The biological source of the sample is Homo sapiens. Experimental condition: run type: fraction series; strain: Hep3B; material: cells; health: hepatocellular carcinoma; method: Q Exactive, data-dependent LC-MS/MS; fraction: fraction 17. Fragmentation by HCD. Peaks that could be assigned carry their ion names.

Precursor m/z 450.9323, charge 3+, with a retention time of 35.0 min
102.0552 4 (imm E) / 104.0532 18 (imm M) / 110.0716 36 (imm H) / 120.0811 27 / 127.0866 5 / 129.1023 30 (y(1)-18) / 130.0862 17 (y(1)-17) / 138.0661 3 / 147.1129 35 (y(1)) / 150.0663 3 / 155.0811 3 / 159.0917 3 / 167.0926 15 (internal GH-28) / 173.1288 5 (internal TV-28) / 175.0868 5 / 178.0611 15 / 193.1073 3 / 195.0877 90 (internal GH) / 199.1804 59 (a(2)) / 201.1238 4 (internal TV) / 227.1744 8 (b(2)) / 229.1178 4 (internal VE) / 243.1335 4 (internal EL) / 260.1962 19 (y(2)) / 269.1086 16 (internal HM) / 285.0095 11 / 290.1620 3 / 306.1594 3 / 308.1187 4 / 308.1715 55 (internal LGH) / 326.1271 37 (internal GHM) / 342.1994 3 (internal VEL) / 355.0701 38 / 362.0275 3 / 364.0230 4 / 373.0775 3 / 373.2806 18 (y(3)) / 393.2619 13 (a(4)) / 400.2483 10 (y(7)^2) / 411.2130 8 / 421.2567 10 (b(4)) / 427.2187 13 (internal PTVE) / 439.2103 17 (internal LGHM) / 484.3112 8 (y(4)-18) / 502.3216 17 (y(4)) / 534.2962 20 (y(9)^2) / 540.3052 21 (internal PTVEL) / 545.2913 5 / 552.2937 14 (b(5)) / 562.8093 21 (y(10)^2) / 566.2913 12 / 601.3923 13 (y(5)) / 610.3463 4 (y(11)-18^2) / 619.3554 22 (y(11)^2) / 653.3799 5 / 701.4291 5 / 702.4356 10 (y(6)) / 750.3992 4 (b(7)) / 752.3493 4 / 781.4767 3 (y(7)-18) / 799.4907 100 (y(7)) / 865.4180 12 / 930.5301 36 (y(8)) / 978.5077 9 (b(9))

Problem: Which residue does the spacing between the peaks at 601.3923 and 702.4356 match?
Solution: Gap 101.0433: threonine (T), residue mass 101.0477.

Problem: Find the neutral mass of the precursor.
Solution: First m/z − 1.00728, then × 3: 1349.775 Da.

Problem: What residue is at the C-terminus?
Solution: Lysine (K)

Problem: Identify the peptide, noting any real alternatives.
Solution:
1) LLGHMPTVELLK: 0.99